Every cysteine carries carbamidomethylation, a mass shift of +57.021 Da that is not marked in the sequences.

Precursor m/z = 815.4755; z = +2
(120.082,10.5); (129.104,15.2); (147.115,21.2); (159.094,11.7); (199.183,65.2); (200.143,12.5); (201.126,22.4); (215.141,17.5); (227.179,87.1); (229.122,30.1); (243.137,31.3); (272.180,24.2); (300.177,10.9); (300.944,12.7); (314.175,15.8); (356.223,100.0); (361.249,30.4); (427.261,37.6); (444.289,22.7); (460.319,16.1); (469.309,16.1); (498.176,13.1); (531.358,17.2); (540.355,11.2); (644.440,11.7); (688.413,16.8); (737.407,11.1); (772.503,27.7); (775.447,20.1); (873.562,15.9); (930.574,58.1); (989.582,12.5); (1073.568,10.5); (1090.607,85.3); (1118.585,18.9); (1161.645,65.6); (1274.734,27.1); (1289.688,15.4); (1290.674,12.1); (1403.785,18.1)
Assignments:
y1 +K	147.115
y3 +TL	361.249
y4 +V	460.319
y5 +A	531.358
y6 +L	644.440
y8 +GA	772.503
y10 +GT	930.574
y11 +C	1090.607
y12 +A	1161.645
y13 +L	1274.734
y14 +E	1403.785
b2 +IL	227.179
b3 +E	356.223
b4 +L	469.309
y1-H2O	129.104
a2	199.183
int(VT)	201.126
int(TL)	215.141
int(LE)	243.137
int(ELA)	314.175
int(LELA)	427.261
Peptide matches: {"ILELACGTGALAVTLK": 0.95}
PTMs: only the fixed ones; Molecular formula: C72H128N18O22S; Cleavages seen: 11 of 15; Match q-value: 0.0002; Precursor neutral mass: 1628.936 Da; Order not fixed by the main ion series: G7-T8, G9-A10, T14-L15

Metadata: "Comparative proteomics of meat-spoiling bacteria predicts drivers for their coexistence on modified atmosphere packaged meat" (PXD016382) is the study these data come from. Sample conditions: material: bacterial cells; medium: meat simulation medium; time: exponential growth phase. The digest was prepared with trypsin. MS/MS on Q Exactive HF-X, fragmentation by HCD.